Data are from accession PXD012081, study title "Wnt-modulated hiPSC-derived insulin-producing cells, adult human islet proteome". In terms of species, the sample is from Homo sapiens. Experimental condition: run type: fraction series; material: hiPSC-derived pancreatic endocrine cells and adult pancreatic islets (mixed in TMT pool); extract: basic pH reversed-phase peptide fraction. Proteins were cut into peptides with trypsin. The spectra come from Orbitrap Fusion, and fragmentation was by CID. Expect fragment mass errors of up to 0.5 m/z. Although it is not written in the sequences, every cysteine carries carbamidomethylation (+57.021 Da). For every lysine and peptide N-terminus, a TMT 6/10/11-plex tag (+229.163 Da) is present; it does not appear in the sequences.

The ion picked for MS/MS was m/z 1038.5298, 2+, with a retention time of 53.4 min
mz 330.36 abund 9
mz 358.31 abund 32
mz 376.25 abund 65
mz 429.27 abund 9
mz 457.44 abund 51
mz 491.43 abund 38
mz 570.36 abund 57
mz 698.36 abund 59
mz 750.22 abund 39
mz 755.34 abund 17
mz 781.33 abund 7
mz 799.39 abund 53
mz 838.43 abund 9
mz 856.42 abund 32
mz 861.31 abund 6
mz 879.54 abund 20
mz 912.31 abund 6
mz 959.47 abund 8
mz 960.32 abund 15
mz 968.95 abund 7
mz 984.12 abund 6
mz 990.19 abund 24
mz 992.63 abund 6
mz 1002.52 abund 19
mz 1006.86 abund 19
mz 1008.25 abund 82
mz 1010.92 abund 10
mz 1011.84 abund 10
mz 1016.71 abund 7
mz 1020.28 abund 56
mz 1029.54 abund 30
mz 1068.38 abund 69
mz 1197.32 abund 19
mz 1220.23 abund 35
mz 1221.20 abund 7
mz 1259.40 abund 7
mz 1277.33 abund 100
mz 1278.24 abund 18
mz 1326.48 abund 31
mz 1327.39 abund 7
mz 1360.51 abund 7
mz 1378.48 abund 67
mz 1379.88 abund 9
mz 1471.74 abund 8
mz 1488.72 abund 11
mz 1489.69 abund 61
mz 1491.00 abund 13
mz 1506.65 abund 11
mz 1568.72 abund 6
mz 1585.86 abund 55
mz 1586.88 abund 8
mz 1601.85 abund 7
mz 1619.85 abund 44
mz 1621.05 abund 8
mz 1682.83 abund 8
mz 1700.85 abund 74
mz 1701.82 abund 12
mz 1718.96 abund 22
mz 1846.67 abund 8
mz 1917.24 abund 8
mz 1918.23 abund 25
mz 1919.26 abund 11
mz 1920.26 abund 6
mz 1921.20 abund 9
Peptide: QVIQTGPDEEGSDDK [very high]
Chemical formula: C81[13C]8H144N20[15N]2O34; Monoisotopic mass: 2075.0424 Da; Mass error: +1.3 ppm; Cleavages seen: 11 of 14; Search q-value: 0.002; Peptide ends: one end was not made by the enzyme; Residues the ladder does not order: P7-D8, G11-D13
Peaks accounted for: 376.25 -> y1, 491.43 -> y2, 750.22 -> y5, 879.54 -> y6, 1008.25 -> y7, 1220.23 -> y9, 1277.33 -> y10, 1378.48 -> y11, 1506.65 -> y12, 1619.85 -> y13, 1718.96 -> y14, 457.44 -> b2, 570.36 -> b3, 698.36 -> b4, 799.39 -> b5, 856.42 -> b6, 1068.38 -> b8, 1326.48 -> b10, 1585.86 -> b13, 1700.85 -> b14, 861.31 -> y6-H2O, 1259.40 -> y10-H2O, 1360.51 -> y11-H2O, 1488.72 -> y12-H2O, 1601.85 -> y13-H2O, 781.33 -> b5-H2O, 838.43 -> b6-H2O, 1568.72 -> b13-NH3, 1682.83 -> b14-H2O, 330.36 -> a1, 429.27 -> a2, 358.31 -> b1 or y1-H2O, 1029.54 -> prec-H2O^2+, 1221.20 -> y9 isotope, 1278.24 -> y10 isotope, 1327.39 -> b10 isotope, 1586.88 -> b13 isotope, 1621.05 -> y13 isotope, 1701.82 -> b14 isotope